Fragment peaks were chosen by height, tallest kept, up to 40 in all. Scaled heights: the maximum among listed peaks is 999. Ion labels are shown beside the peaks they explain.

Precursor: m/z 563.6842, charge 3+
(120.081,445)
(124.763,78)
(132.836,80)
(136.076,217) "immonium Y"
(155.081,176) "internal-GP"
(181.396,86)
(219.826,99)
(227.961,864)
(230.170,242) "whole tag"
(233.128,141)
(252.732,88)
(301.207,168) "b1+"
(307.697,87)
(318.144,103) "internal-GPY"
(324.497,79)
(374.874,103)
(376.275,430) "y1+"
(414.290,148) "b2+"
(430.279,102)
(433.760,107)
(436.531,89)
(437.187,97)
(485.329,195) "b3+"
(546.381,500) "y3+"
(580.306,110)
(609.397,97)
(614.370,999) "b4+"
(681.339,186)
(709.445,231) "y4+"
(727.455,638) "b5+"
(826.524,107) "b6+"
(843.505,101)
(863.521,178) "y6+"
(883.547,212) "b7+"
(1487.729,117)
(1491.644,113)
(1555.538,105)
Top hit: [TMT6plex]-ALAELVGPYGIK[TMT6plex] [very strong]
Modifications: a TMT 6/10/11-plex tag on the N-terminus and a TMT 6/10/11-plex tag on K12; Molecular formula: C74[13C]8H135N15[15N]2O20; Calculated mass: 1688.0278 Da; Mass error: +1.7 ppm; Explained intensity: 57%; Backbone bonds with an ion: 10 of 11; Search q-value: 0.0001; From protein: Membrane-associated protein Hem (Hem, P55162); Species: Drosophila melanogaster; Precursor neutral mass: 1688.031 Da; Order not fixed by the main ion series: G10-I11

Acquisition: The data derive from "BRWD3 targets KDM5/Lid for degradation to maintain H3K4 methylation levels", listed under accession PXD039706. The sample was prepared from Drosophila melanogaster. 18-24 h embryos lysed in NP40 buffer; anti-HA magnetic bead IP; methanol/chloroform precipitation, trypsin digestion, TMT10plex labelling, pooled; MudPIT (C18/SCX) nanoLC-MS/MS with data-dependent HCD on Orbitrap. Recorded for this sample: material: embryos; time: 18-24 h after egg laying; extract: anti-HA immunoprecipitation; mixed conditions: BRWD3-HA IP and Oregon-R control IP, 3 replicates each. Proteins were cut into peptides with trypsin. Fragmentation: HCD; instrument: Orbitrap Fusion.